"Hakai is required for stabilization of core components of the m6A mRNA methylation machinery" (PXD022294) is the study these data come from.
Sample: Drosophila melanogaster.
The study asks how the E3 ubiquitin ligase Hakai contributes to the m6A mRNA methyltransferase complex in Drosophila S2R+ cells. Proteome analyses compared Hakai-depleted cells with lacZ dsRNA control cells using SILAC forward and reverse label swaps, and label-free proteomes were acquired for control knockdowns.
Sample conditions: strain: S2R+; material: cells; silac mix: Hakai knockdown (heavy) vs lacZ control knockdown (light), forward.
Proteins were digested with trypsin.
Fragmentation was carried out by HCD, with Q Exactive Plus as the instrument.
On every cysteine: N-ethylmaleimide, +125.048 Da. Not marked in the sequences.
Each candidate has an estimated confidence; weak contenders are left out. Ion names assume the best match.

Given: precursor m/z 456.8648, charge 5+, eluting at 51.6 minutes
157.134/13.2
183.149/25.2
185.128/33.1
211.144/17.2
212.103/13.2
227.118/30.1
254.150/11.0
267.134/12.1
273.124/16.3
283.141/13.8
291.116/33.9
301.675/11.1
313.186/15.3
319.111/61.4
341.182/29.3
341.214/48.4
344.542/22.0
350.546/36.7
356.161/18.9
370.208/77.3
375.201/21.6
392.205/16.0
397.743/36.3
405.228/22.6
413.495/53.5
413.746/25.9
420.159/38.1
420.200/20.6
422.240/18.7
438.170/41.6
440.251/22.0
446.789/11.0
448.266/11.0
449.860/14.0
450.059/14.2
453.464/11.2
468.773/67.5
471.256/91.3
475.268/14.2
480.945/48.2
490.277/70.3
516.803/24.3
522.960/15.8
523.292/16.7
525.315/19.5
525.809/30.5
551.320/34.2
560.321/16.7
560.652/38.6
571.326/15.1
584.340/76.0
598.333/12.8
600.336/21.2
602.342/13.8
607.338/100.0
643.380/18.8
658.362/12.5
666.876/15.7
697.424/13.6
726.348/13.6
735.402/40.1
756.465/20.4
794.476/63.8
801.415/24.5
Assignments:
607.338 y11(2+)
471.256 y4
370.208 y3
584.340 y5
468.773 b8-H2O(2+)
794.476 y7
735.402 b13-NH3(2+)
397.743 y7(2+)
185.128 y1
525.809 b9-NH3(2+)
183.149 internal-LP-CO
801.415 b7-NH3
405.228 y11(3+)
375.201 b3-NH3
420.200 internal-PANH
525.315 b9-H2O(2+)
211.144 internal-LP
523.292 y9(2+)
666.876 b12-NH3(2+)
313.186 y2
571.326 b5-NH3
283.141 internal-PAN
697.424 y6
598.333 y11-H2O(2+)
453.464 precursor-NH3(5+)
Likeliest peptide: QPR[+10.0083]PVTEK[+8.0142]LPANHPLLTGQR[+10.0083] (prob. 0.90)
Modifications: a heavy SILAC label on R3, a heavy SILAC label on K8 and a heavy SILAC label on R20
Formula: C81[13C]18H166N22[15N]10O28
Bonds covered: 9 of 19
Order taken from the database: Q1-L9, P10-A11, N12-H13